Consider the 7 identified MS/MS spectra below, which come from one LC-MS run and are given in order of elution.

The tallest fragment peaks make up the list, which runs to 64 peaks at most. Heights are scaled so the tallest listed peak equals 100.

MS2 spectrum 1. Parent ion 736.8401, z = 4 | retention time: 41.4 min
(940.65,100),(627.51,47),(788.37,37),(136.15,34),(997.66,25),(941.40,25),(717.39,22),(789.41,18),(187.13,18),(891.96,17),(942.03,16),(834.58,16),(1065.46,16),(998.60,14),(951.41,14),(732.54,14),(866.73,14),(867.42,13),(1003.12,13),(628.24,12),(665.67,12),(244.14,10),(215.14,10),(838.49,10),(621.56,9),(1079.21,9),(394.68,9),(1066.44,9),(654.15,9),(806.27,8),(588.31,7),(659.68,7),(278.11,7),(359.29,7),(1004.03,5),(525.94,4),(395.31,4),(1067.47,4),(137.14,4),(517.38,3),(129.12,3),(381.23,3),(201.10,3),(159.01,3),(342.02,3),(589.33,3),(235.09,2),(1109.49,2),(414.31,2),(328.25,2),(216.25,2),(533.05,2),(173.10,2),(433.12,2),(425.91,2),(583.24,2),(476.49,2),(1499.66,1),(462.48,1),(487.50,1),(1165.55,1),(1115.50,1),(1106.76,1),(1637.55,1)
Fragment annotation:
244.14,y2 +PK
381.23,y3 +H
425.91,y7^2
525.94,y9^2 +AE
1165.55,y10 +D
834.58,y14^2
891.96,y15^2 +D
940.65,y16^2 +P
627.51,y16^3
997.66,y17^2 +N
665.67,y17^3
1079.21,y18^2 +Y
414.31,b4
517.38,b5 +C
588.31,b6 +A
717.39,b7 +E
359.29,b7^2
788.37,b8 +A
394.68,b8^2
951.41,b9 +Y
1065.46,b10 +N
621.56,y16-H2O^3 or y16-NH3^3
732.54,p-H2O^4
136.15,imm Y
789.41,b8+i
1066.44,b10+i
Putative peptide: RASVCAEAYNPDEEEDDAESRIIHPK (almost certain)
Molecular formula: C122H190N36O47S; Calculated monoisotopic mass: 2943.3305 Da; Bond coverage: 14 of 25; Species: Mus musculus

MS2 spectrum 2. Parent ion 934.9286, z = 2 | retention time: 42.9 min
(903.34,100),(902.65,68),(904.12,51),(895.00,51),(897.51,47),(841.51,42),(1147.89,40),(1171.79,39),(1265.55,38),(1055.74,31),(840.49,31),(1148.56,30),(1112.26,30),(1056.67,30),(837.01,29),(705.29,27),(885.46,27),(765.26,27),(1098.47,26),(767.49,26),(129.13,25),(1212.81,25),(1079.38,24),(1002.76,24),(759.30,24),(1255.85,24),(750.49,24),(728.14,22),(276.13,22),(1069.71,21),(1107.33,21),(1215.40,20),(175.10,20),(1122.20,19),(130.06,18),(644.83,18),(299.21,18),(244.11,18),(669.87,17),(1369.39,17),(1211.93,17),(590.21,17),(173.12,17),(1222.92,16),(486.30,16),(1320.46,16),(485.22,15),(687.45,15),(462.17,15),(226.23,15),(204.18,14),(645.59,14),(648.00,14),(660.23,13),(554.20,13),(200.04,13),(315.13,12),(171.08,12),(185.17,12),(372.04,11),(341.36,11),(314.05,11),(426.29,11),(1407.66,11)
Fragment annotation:
276.13,y2 +EK
462.17,y3 +W
590.21,y4 +Q
705.29,y5 +D
1079.38,y8 +VFK
885.46,y14^2
171.08,b2 +VA
299.21,b3 +Q
1407.66,b12
129.13,y1-H2O
Putative peptide: VAQDNM(+15.99)DVFKDQWEK (almost certain)
Molecular formula: C81H121N21O28S; Calculated monoisotopic mass: 1867.8411 Da; Bond coverage: 8 of 14; Species: Mus musculus

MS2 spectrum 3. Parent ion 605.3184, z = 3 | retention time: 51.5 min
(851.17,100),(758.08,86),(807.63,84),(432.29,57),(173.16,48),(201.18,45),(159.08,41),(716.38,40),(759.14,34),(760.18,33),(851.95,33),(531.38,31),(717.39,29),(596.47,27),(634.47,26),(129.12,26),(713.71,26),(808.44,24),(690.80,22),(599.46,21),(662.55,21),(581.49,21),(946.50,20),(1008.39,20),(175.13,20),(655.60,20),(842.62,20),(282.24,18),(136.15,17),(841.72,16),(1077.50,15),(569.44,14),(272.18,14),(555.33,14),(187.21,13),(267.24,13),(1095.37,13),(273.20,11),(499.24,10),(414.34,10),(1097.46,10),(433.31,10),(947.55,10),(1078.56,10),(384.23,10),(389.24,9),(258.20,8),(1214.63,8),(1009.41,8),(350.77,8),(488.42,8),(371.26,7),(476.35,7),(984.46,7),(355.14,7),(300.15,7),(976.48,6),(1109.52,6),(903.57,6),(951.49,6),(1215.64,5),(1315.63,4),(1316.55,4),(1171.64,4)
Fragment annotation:
175.13,y1 +R
432.29,y4 +GTV
531.38,y5 +V
717.39,y6 +W
946.50,y8 +TQ
1077.50,y9 +M
1214.63,y10 +H
1315.63,y11 +T
758.08,y13^2 +AQ
807.63,y14^2 +V
851.17,y15^2 +S
201.18,b2 +LS
300.15,b3 +V
371.26,b4 +A
499.24,b5 +Q
1097.46,b10
282.24,b3-H2O
951.49,b9-H2O
173.16,a2
272.18,a3
414.34,y4-H2O or y7-H2O^2
159.08,imm W
433.31,y4+i
947.55,y8+i
1078.56,y9+i
1215.64,y10+i
1316.55,y11+i
Putative peptide: LSVAQTHMTQWVGTVR (almost certain)
Molecular formula: C79H128N24O23S; Calculated monoisotopic mass: 1812.9305 Da; Bond coverage: 12 of 15; Species: Mus musculus

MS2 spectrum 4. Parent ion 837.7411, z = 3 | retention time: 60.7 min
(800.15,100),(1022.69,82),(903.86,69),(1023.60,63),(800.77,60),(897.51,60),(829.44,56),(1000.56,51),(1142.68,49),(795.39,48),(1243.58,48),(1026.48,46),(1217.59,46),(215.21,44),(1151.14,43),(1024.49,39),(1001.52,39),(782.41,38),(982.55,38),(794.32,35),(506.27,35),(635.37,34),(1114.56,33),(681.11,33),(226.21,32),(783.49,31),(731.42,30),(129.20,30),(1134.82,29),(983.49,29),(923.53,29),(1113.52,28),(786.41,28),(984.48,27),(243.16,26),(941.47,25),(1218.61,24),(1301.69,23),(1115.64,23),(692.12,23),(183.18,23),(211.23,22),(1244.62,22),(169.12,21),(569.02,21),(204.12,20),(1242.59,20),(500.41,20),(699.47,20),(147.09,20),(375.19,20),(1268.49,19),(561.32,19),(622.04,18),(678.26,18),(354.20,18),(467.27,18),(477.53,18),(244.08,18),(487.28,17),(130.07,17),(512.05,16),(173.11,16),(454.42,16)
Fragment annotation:
147.09,y1 +K
678.26,y6
512.05,y9^2 +NTE
561.32,y10^2 +V
1268.49,y11 +F
699.47,y12^2 +E
1151.14,y20^2
800.15,y21^3 +P
211.23,b2 +LP
467.27,b4 +QQ
500.41,b9^2
1114.56,b10 +D
1243.58,b11 +E
129.20,y1-H2O
506.27,b5-H2O
982.55,b9-NH3
183.18,a2
1022.69,y9 or y18^2
983.49,b9-NH3+i
1115.64,b10+i
1244.62,b11+i
Putative peptide: LPQQGSFQIDEFVNTENSSSRK (highly likely)
Molecular formula: C107H167N31O39; Calculated monoisotopic mass: 2510.2037 Da; Bond coverage: 10 of 21; Species: Mus musculus

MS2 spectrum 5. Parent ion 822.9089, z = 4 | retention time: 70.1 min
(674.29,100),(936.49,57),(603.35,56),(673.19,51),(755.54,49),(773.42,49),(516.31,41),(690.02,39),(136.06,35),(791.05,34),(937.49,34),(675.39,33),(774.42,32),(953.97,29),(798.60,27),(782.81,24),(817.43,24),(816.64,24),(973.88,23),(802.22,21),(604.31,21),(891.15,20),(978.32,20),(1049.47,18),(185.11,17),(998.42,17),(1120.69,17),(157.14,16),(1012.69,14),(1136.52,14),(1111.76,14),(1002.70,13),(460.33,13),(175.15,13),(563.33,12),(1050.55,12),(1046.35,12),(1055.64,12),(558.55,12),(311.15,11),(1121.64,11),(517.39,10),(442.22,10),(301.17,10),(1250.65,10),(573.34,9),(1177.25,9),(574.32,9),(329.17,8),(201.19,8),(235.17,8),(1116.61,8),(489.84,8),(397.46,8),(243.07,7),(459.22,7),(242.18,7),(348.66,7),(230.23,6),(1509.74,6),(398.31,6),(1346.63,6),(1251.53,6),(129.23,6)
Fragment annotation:
175.15,y1 +R
459.22,y4 +NAV
230.23,y4^2
516.31,y5 +G
603.35,y6 +S
674.29,y7 +A
773.42,y8 +V
936.49,y9 +Y
1049.47,y10 +L
798.60,y16^2
185.11,b2 +AI
1136.52,b11
1250.65,b12 +N
690.02,b13^2 +Q
1509.74,b14 +M
755.54,b14^2
791.05,b15^2 +A
891.15,b17^2 +LS
1120.69,b22^2
1177.25,b23^2 +L
442.22,y4-NH3
973.88,b19-H2O^2
1002.70,b20-H2O^2
1111.76,b22-H2O^2
157.14,a2 or y1-H2O
136.06,imm Y
517.39,y5+i
604.31,y6+i
675.39,y7+i
774.42,y8+i
937.49,y9+i
1050.55,y10+i
1251.53,b12+i
Putative peptide: AITSAQGEHQINQMALSPSGSMLYVASGNAVR (almost certain)
Molecular formula: C138H226N42O47S2; Calculated monoisotopic mass: 3287.6027 Da; Bond coverage: 16 of 31; Species: Mus musculus

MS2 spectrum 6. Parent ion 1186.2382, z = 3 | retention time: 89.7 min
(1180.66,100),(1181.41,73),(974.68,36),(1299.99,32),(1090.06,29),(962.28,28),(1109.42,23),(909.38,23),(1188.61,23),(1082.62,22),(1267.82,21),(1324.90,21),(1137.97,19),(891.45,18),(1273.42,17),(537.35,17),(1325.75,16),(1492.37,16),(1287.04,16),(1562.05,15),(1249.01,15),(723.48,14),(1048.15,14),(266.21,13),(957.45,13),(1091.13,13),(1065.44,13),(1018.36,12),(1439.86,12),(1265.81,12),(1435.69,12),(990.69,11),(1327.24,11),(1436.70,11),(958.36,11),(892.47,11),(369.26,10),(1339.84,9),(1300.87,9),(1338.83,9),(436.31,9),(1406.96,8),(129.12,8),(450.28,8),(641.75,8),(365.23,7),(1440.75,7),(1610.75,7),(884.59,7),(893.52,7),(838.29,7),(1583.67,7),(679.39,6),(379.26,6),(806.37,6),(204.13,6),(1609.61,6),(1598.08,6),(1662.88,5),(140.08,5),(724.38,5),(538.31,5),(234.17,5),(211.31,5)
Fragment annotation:
234.17,y2 +SK
365.23,y3 +M
436.31,y4 +A
679.39,y6 +NE
909.38,y8 +TE
1265.81,y11 +LQD
1609.61,y14 +SEK
1273.42,y22^2
1610.75,b14
974.68,b17^2 +SHL
1018.36,b18^2 +S
1082.62,b19^2 +E
1324.90,b23^2
1439.86,b25^2 +TE
891.45,y8-H2O
1180.66,p-H2O^3
892.47,y8-H2O+i
Putative peptide: NAALERVEELEENISHLSEKLQDTENEAMSK (highly likely)
Molecular formula: C147H242N42O58S; Calculated monoisotopic mass: 3555.6999 Da; Bond coverage: 11 of 30; Species: Mus musculus

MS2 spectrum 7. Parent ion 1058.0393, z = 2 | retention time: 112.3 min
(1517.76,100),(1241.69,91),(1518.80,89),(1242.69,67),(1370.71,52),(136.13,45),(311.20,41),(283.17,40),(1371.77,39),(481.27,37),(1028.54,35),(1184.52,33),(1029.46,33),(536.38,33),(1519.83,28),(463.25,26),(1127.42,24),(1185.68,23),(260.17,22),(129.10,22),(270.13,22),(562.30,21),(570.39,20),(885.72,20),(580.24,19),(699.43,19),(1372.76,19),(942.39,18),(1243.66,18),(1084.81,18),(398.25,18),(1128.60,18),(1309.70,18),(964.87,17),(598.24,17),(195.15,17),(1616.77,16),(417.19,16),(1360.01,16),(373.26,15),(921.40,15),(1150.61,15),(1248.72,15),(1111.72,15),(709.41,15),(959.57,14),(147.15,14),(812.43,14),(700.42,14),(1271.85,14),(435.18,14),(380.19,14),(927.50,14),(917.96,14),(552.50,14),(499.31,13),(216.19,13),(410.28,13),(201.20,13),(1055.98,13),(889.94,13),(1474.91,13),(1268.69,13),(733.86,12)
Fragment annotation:
147.15,y1 +K
260.17,y2 +L
373.26,y3 +I
536.38,y4 +Y
699.43,y5 +Y
812.43,y6 +L
927.50,y7 +D
1028.54,y8 +T
1184.52,y10 +GV
1241.69,y11 +G
1370.71,y12 +E
1517.76,y13 +F
1616.77,y14 +V
311.20,b2 +YF
398.25,b3 +S
499.31,b4 +T
598.24,b5 +V
129.10,y1-H2O
380.19,b3-H2O
481.27,b4-H2O
580.24,b5-H2O
283.17,a2
1185.68,y10+i
1242.69,y11+i
1371.77,y12+i
1518.80,y13+i
Putative peptide: YFSTVFEGGVTDLYYILK (almost certain)
Molecular formula: C103H147N19O29; Calculated monoisotopic mass: 2114.0612 Da; Bond coverage: 15 of 17; Species: Mus musculus

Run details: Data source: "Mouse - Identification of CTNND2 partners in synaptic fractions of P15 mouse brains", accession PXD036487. The sample was taken from Mus musculus. Brain subcellular fractionation gave CHAPS-solubilised synaptic membranes; co-IP used anti-CTNND2 or IgG cross-linked to protein G magnetic beads; on-bead trypsin/LysC digestion; C18 StageTip desalting; LC-MS/MS on an Orbitrap Fusion. Sample details: strain: Swiss; material: brain synaptic membrane fraction; time: postnatal day 15. Digestion: trypsin. Instrument: Orbitrap Fusion (fragmentation by HCD). Expect fragment mass errors of up to 0.5 m/z.